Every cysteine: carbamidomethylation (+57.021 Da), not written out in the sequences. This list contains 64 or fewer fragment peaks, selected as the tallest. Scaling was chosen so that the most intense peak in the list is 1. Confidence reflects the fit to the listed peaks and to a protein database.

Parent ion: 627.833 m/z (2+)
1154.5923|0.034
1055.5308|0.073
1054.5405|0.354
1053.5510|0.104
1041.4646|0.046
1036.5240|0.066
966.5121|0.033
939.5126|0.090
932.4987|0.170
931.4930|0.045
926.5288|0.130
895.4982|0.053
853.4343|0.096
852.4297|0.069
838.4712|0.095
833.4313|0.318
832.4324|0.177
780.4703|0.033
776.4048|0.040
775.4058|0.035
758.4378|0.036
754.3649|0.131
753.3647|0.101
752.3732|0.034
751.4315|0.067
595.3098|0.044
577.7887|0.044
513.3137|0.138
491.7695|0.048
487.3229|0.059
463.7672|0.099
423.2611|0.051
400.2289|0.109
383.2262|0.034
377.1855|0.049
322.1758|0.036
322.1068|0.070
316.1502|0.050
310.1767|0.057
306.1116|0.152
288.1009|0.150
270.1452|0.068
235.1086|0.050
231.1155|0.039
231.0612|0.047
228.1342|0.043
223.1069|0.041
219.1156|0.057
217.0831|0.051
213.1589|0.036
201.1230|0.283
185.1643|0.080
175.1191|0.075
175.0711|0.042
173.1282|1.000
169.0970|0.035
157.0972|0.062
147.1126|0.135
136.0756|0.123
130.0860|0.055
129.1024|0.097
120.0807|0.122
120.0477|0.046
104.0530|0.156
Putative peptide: SIDTSSLQLYK (0.99)
Mods: none
Monoisotopic mass: 1253.6503 Da
Intensity explained: 40%
Order not shown by the fragments: S1-I2, S6-Q8
Fragment assignments:
129.1024 y1-H2O
130.0860 y1-NH3
136.0756 imm. Y
147.1126 y1
173.1282 a2
201.1230 b2
310.1767 y2
316.1502 b3
423.2611 y3
751.4315 y6
838.4712 y7
939.5126 y8
1036.5240 y9-H2O
1054.5405 y9

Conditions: Proteins were cut into peptides with trypsin. Method used for fragmentation: HCD.